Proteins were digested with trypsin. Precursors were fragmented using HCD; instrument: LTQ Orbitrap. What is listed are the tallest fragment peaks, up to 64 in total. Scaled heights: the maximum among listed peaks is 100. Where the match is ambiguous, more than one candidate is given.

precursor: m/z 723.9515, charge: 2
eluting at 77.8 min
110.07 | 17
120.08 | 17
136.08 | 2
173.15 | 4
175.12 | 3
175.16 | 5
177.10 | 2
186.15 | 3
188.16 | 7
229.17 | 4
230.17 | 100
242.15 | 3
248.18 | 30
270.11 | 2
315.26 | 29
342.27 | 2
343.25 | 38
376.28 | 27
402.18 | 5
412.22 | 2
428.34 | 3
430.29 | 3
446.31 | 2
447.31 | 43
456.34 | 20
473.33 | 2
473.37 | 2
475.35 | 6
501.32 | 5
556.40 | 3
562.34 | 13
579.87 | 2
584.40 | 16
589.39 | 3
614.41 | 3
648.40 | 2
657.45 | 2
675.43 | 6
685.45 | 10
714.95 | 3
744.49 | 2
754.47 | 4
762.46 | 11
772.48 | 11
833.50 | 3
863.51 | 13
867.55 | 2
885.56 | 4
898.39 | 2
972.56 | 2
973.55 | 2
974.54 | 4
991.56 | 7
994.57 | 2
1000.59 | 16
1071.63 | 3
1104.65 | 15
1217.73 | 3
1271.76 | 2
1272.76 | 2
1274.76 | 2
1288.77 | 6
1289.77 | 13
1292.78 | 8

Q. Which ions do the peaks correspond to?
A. y1 376.28, y2 447.31, y3 562.34, y4 675.43, y5 762.46, y6 863.51, y7 991.56, y8 1104.65, b1 343.25, b2 456.34, b3 584.40, b4 685.45, b5 772.48, b6 885.56, b7 1000.59, b8 1071.63, y2-NH3 430.29, y7-H2O 973.55, y7-NH3 974.54, b5-H2O 754.47, b6-H2O 867.55, a1 315.26, a2 428.34, a3 556.40, a4 657.45, p-H2O^2+ 714.95, int LQ 242.15, tag ion 230.17

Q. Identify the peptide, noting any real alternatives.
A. (tmt)-ILQTSIDAK(tmt) - 0.99

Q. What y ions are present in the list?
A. y1, y2, y3, y4, y5, y6, y7 and y8.